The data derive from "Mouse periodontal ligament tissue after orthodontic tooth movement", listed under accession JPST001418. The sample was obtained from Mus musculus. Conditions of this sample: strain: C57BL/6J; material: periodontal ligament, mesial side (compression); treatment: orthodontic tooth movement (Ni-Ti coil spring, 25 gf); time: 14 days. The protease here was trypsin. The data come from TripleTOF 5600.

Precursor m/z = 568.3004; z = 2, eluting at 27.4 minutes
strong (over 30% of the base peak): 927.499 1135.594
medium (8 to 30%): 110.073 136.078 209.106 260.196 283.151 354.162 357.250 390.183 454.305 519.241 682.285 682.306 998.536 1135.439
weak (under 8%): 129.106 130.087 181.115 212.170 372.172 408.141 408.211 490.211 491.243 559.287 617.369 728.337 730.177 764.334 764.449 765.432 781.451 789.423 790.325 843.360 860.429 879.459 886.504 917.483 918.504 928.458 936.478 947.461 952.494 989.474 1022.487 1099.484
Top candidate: HAYFYPPLK, confident
Mods: none; Elemental formula: C58H78N12O12; Error: +0.0 ppm; Matched intensity: 75%; Cleavages seen: 8 of 8; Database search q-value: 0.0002; From protein: Integrin-binding sialoprotein (Ibsp, Q61711); Position in protein: 48-56; Organism: Mus musculus; Measured neutral mass: 1134.586 Da; Order not shown by the fragments: none
Peak assignments: 260.196 (y(2) +LK) | 357.250 (y(3) +P) | 454.305 (y(4) +P) | 617.369 (y(5) +Y) | 764.449 (y(6) +F) | 927.499 (y(7) +Y) | 998.536 (y(8) +A) | 209.106 (b(2) +HA) | 372.172 (b(3) +Y) | 519.241 (b(4) +F) | 682.306 (b(5) +Y) | 390.183 (b(6)^2+ +P) | 989.474 (b(8) +PL) | 130.087 (y(1)-NH3) | 354.162 (b(3)-H2O) | 491.243 (a(4)) | 559.287 (parent-H2O^2+) | 1135.594 (parent) | 110.073 (imm. H) | 136.078 (imm. Y)